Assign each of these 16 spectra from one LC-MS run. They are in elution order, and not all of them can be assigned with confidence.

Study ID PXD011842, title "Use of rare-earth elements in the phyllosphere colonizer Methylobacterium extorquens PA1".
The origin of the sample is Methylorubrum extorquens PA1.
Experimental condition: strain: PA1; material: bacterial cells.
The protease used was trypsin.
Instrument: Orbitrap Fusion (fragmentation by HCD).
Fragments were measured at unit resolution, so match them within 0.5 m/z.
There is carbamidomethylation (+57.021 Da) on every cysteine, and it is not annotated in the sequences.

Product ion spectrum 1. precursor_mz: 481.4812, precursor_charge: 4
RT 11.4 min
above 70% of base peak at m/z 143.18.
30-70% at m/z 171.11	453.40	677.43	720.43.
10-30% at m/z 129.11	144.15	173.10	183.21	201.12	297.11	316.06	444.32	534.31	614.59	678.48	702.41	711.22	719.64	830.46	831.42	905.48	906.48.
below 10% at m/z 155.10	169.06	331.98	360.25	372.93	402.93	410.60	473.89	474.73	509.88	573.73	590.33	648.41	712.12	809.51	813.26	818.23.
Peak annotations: a2 (143.18) | y6 (677.43) | y8 2+ (453.40) | b2 (171.11) | y8 (905.48) | y1-H2O (129.11) | y11 2+ (614.59) | y8 isotope (906.48) | y6 isotope (678.48) | y5 (590.33) | b10 2+ (509.88)
Candidate sequences:
* AVEANPNHGQPMSEDAKK (confidence 0.90)
Mods: none; Elemental formula: C79H127N25O29S; Calculated mass: 1921.8952 Da; Share of listed intensity explained: 49%; Stretches of unproven order: A1-V2, E3-N7, H8-Q10, P11-M12, E14-K18

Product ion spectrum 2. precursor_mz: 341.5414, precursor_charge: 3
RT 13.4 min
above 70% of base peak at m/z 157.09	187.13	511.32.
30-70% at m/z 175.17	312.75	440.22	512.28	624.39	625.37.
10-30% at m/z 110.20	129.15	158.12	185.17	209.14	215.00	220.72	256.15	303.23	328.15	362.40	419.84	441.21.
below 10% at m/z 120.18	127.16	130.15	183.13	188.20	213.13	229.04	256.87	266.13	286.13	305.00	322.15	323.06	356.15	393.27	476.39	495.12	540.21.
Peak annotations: y1-H2O or a2 (157.09) | y4 (511.32) | y5 (624.39) | y5 2+ (312.75) | y1 (175.17) | y3 (440.22) | b2 (185.17) | y4 2+ (256.15) | y3 2+ (220.72) | y7 2+ (419.84) | y6 2+ (362.40) | y2 (303.23) | imm. H (110.20) | y5 3+ (209.14) | y2-NH3 (286.13) | y8 2+ (476.39)
Candidate sequences:
* ALDVIAHKR (confidence 0.99)
Mods: none; Elemental formula: C45H79N15O12; Calculated mass: 1021.6033 Da; Share of listed intensity explained: 60%; Protein match: Fructose-1,6-bisphosphatase class 1 (fbp, A9W1C8); Position in protein: 68-76; Stretches of unproven order: none

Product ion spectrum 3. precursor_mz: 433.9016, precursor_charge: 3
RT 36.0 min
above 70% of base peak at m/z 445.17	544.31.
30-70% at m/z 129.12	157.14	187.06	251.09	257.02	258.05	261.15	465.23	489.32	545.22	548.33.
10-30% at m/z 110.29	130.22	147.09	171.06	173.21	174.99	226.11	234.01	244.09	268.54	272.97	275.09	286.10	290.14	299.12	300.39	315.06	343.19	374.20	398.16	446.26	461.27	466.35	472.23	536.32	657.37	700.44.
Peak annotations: y5 (544.31) | y4 (445.17) | a2 or y1-H2O (129.12) | b2 (157.14) | y5 isotope (545.22) | y1 (147.09) | y4 isotope (446.26) | y7 (700.44) | b7 (657.37) | y2 (275.09) | b4 (343.19) | b5 (472.23) | b3 (286.10)
Candidate sequences:
* VGEGEQGVVGLQK (confidence 0.99)
Mods: none; Elemental formula: C55H94N16O20; Calculated mass: 1298.6830 Da; Share of listed intensity explained: 43%; Stretches of unproven order: V1-G2, G10-L11

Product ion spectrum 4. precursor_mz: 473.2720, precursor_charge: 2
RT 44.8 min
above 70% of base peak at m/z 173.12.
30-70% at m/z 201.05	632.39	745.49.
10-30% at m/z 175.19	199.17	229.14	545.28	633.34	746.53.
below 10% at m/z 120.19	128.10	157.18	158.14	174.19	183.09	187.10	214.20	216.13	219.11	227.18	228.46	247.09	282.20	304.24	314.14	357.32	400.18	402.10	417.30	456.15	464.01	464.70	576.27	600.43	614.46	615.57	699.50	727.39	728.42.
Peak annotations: a2 (173.12) | y6 (745.49) | y5 (632.39) | b2 (201.05) | y5 isotope (633.34) | y4 (545.28) | y1 (175.19) | y6 isotope (746.53) | y3 (417.30) | b2-H2O (183.09) | y2 (304.24) | b3 (314.14) | y6-NH3 (728.42) | y1-H2O (157.18) | y6-H2O (727.39) | y3-NH3 (400.18)
Candidate sequences:
* SIISQIER (confidence 0.99)
Mods: none; Elemental formula: C40H72N12O14; Calculated mass: 944.5291 Da; Share of listed intensity explained: 78%; Protein match: Helix-turn-helix transcriptional regulator (BK022_13645, A0A1S1P4R0); Position in protein: 54-61; Stretches of unproven order: S1-I2

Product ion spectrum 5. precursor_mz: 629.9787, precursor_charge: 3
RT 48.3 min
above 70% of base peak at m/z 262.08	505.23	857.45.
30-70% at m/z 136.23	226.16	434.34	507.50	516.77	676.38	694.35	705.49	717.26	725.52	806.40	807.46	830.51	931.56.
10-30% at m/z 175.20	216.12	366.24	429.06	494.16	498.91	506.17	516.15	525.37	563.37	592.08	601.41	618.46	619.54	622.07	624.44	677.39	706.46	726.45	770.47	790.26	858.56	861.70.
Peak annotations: b10 or b19 2+ (857.45) | b14 2+ (601.41) | y10 2+ (516.15) | b10 2+ or a6 (429.06) | y1 (175.20) | y18 3+ (563.37)
Candidate sequences:
* EAGAAGVAVMGGVMRGSDPR (confidence 0.40)

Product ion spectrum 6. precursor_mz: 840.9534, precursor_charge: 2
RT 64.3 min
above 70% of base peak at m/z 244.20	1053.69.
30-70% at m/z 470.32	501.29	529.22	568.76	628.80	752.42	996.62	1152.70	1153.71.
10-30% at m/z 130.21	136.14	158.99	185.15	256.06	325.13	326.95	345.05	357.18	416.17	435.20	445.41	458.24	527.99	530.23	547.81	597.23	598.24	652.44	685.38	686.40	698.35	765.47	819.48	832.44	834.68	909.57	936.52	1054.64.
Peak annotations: y2 (244.20) | y10 (1053.69) | y11 (1152.70) | b5 (529.22) | y9 (996.62) | a5 (501.29) | y4 (470.32) | y11 isotope (1153.71) | y3 (357.18) | b4 (416.17) | y10 isotope (1054.64) | b5 isotope (530.23) | b7 (685.38) | b3 (256.06) | y6-H2O (652.44) | y1-NH3 (130.21)
Candidate sequences:
* APSCIVGPNDTVILPK (confidence 0.98)
Mods: only the fixed ones; Elemental formula: C74H125N19O23S; Calculated mass: 1679.8916 Da; Share of listed intensity explained: 54%; Protein match: 2-hydroxyhepta-2,4-diene-1,7-dioate isomerase (BK022_11600, A0A1S1P5R6); Position in protein: 101-116; Stretches of unproven order: A1-S3, P8-V12, P15-K16

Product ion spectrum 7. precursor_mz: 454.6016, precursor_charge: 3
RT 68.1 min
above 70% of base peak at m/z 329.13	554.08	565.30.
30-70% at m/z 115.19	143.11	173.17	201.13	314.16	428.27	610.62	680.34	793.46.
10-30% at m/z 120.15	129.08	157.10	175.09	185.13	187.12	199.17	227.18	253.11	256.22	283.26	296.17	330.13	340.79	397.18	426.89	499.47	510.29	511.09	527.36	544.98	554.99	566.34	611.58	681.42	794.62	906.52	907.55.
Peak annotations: y3 (329.13) | y10 2+ (554.08) | y5 (565.30) | a2 (115.19) | b2 (143.11) | y6 (680.34) | y11 2+ (610.62) | y7 (793.46) | y4 (428.27) | y5 2+ (283.26) | y6 isotope (681.42) | y5 isotope (566.34) | y8 (906.52) | y1-H2O (157.10) | y6 2+ or y9 3+ (340.79) | y9 2+ (510.29) | y1 (175.09) | y7 2+ (397.18) | y10-H2O 2+ (544.98) | b3 (256.22)
Candidate sequences:
* AALSLLLDHVPGR (confidence 0.99)
Mods: none; Elemental formula: C61H104N18O17; Calculated mass: 1360.7827 Da; Share of listed intensity explained: 64%; Stretches of unproven order: P11-G12

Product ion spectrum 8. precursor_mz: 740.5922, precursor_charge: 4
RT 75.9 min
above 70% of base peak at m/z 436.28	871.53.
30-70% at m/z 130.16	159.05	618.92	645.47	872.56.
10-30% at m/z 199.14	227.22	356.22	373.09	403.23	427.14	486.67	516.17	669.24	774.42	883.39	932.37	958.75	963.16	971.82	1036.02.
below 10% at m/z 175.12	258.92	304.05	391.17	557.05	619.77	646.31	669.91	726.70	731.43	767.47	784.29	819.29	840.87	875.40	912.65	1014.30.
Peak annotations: y7 2+ (436.28) | y7 (871.53) | y5 (645.47) | imm. W (159.05) | y7 isotope (872.56) | y6 (774.42) | y4 (516.17) | b3-H2O (373.09) | b7-H2O (883.39) | b16-H2O 2+ (1036.02) | y3 (403.23) | y8 2+ (486.67) | y2 (304.05) | y5 isotope (646.31) | y4 2+ or b2-H2O (258.92) | y14-H2O 2+ (875.40) | b3 (391.17) | y1 (175.12)
Candidate sequences:
* EFNFPHEYKEYESTWTPEEIVER (confidence 0.90)
Mods: none; Elemental formula: C136H187N31O44; Calculated mass: 2958.3348 Da; Share of listed intensity explained: 60%; Stretches of unproven order: E1-N3, F4-W15

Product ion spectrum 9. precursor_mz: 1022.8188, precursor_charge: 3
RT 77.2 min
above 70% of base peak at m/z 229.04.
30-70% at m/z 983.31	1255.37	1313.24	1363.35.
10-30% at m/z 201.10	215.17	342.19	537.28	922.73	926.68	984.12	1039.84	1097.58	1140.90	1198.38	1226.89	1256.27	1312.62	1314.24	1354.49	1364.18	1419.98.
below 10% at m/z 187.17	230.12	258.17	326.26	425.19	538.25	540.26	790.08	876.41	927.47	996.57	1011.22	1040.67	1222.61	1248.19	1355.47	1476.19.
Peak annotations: b2 (229.04) | y23 2+ (1255.37) | y25 2+ (1363.35) | y17 2+ (983.31) | y22 2+ (1226.89) | y20 2+ (1140.90) | a2 (201.10) | y4 (537.28) | y18 2+ (1039.84) | y16 2+ (926.68) | b3 (342.19) | y26 2+ (1419.98) | y21 2+ (1198.38) | y25-H2O 2+ or y25-NH3 2+ (1354.49) | b18 2+ (922.73) | y24 2+ (1312.62) | y15 2+ (876.41) | b4-H2O (425.19) | y2-H2O (258.17) | y13 2+ (790.08) | y10 (1222.61) | b5-H2O (540.26) | y4 isotope (538.25)
Candidate sequences:
* VEITDGGDSDILTGDQIDRTELADFNEK (confidence 0.99)
Mods: none; Elemental formula: C128H204N34O53; Calculated mass: 3065.4313 Da; Share of listed intensity explained: 69%; Protein match: DNA-directed RNA polymerase subunit beta' (rpoC, A9W8N9); Position in protein: 1266-1293; Stretches of unproven order: V1-E2, S9-D10, G14-D15, Q16-D18, R19-D24, F25-K28

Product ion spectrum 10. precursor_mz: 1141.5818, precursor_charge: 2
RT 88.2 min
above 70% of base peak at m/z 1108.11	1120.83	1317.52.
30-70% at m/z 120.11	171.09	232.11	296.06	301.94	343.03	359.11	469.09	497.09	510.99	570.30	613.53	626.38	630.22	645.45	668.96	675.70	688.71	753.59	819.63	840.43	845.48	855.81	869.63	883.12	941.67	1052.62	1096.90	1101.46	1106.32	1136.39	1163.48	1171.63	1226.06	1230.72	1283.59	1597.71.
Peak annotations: y12 (1317.52) | y16 2+ (869.63) | y2 (232.11) | y20 2+ (1106.32) | y8 (845.48)
Candidate sequences:
* ALCEAHGLLLIMDEVQTGVGR (confidence 0.90)
Mods: only the fixed ones; Elemental formula: C97H164N28O31S2; Calculated mass: 2281.1559 Da; Share of listed intensity explained: 15%; Protein match: Acetylornithine aminotransferase (argD, A0A2N9AL58); Position in protein: 202-222; Stretches of unproven order: L2-A5, H6-L9, L10-D13, E14-V19, G20-R21

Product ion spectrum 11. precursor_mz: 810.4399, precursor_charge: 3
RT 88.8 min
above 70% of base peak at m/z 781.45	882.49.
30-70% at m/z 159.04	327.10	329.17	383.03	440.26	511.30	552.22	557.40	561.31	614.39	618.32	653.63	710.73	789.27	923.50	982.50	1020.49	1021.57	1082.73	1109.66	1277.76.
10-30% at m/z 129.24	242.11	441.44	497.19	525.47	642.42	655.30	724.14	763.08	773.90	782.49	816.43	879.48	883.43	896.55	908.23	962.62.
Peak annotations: y8 (882.49) | y7 (781.45) | b5 (440.26) | y6 (618.32) | b4 (327.10) | y5 (561.31) | y11 (1109.66) | b18-H2O 2+ or b18-NH3 2+ (816.43) | a6 (525.47) | y7 isotope (782.49) | y8 isotope (883.43)
Candidate sequences:
* ALAALLAGQIEPTAGAVTYGGTDLR (confidence 0.90)
Mods: none; Elemental formula: C107H177N29O35; Calculated mass: 2428.2962 Da; Share of listed intensity explained: 35%; Protein match: ABC transporter ATP-binding protein/permease (KEC54_25630, A0AAX3WG04); Position in protein: 411-435; Stretches of unproven order: A1-A4, L6-A14, G15-V17, G21-R25

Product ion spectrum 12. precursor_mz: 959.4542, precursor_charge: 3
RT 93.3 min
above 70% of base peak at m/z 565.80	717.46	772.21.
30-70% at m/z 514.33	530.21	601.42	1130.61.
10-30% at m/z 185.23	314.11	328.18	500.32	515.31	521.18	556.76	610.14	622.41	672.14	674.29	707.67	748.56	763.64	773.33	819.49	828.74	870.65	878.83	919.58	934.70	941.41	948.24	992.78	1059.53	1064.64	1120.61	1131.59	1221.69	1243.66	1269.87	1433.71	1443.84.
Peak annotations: b10 2+ (565.80) | y13 2+ (717.46) | y5 (601.42) | b9 2+ (530.21) | b10 (1130.61) | y4 (514.33) | y7 (819.49) | y13 (1433.71) | y8 (934.70) | b10 isotope (1131.59) | b16 2+ (878.83) | b15 2+ (828.74) | y10 (1120.61) | b13 (1443.84) | b11 (1243.66) | y11 (1221.69) | b11 2+ (622.41) | y6 (748.56) | b9 (1059.53)
Candidate sequences:
* DSLRTDIEEALAEPDTGEDAFSPLER (confidence 0.90)
Mods: none; Elemental formula: C121H190N32O49; Calculated mass: 2875.3359 Da; Share of listed intensity explained: 57%; Stretches of unproven order: D1-E9, A12-E13, P14-D15, G17-E18, P23-R26

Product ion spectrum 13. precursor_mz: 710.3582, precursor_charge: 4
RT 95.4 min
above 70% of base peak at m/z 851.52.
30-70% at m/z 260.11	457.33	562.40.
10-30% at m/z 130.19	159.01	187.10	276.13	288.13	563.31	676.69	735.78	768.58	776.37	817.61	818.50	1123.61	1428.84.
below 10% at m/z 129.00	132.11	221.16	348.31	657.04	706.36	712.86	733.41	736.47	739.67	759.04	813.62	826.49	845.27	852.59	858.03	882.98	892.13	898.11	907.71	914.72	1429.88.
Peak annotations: y21 3+ (851.52) | y9 2+ (562.40) | a2 (260.11) | y7 2+ (457.33) | y20 3+ or y13-NH3 2+ (817.61) | b2 (288.13) | y19 3+ (768.58) | y6 (776.37) | y9 (1123.61) | imm. W (159.01) | y11 2+ (676.69) | y2 (276.13) | b6 (706.36) | b15-H2O 2+ (898.11)
Candidate sequences:
* TWTFVANRPDWLLDPLHWQGETR (confidence 0.99)
Mods: none; Elemental formula: C132H188N36O35; Calculated mass: 2837.4038 Da; Share of listed intensity explained: 64%; Stretches of unproven order: T1-W2, T3-F4, V5-A6, N7-L12, L13-D14, P15-L16, W18-E21, T22-R23

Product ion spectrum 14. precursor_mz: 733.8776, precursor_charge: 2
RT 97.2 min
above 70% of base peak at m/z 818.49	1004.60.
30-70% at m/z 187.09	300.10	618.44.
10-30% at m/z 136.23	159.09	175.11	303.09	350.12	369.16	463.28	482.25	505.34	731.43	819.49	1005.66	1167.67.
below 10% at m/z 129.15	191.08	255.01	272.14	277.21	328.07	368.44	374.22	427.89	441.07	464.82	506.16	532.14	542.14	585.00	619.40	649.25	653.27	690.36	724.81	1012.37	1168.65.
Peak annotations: y7 (818.49) | y8 (1004.60) | b3 (300.10) | b2 (187.09) | y5 (618.44) | y4 (505.34) | y8 isotope (1005.66) | y9 (1167.67) | y6 (731.43) | b4 (463.28) | y2 (303.09) | y1 (175.11) | y7 isotope (819.49) | imm. Y (136.23) | y3 (374.22) | y9 isotope (1168.65) | y5 isotope (619.40) | b5 (649.25) | y4 isotope (506.16) | p-H2O 2+ (724.81) | a3 (272.14)
Candidate sequences:
* DALYWSILMAQR (confidence 0.99)
Mods: none; Elemental formula: C67H103N17O18S; Calculated mass: 1465.7388 Da; Share of listed intensity explained: 79%; Protein match: Pyruvate kinase (pyk, A0A1S1P7P5); Position in protein: 335-346; Stretches of unproven order: D1-A2

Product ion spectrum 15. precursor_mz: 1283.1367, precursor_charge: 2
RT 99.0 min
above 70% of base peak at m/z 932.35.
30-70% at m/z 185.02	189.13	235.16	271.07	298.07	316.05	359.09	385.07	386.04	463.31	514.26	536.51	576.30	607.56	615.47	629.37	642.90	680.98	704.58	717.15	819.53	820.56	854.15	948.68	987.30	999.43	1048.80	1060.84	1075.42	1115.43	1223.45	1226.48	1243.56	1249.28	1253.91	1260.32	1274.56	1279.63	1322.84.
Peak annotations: y4 (536.51) | y7 (819.53) | y9 (1048.80) | b5 (576.30) | b6 (704.58) | p-H2O 2+ (1274.56) | b4 (463.31) | y5 (607.56) | b2 (235.16)
Candidate sequences:
* FSLDLQPSNSPAFLTQPDAFVDR (confidence 0.90)
Mods: none; Elemental formula: C116H173N29O37; Calculated mass: 2564.2547 Da; Share of listed intensity explained: 23%; Protein match: Succinyl-diaminopimelate desuccinylase (dapE, A9W376); Position in protein: 293-315; Stretches of unproven order: F1-S2, L3-D4, P7-L14, T15-Q16, P17-D18, F20-R23

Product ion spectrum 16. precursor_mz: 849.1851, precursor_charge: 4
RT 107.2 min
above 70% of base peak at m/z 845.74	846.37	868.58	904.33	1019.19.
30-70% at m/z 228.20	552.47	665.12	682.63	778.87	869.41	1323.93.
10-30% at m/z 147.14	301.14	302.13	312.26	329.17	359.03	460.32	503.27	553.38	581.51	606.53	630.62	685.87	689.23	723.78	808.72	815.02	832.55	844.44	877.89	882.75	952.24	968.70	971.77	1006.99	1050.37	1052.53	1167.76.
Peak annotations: y20 2+ (1019.19) | y18 2+ (904.33) | y17 2+ (868.58) | b2 (228.20) | b6 (682.63) | y13 (1323.93) | b5-NH3 (552.47) | b3 (359.03) | y2 (312.26) | y5 (581.51) | y23-H2O 2+ (1167.76) | y8 (808.72) | y19 2+ (968.70)
Candidate sequences:
* LNMPIIASAMDTVTEAPMAIAMAQNGGLGVIHR (confidence 0.90)
Mods: none; Elemental formula: C145H245N41O44S4; Calculated mass: 3392.7077 Da; Share of listed intensity explained: 41%; Protein match: Inosine-5'-monophosphate dehydrogenase (guaB, A0A1S1P243); Position in protein: 44-76; Stretches of unproven order: L1-N2, P4-I6, A7-V13, P17-I20, A21-N25, G26-L28, G29-I31, H32-R33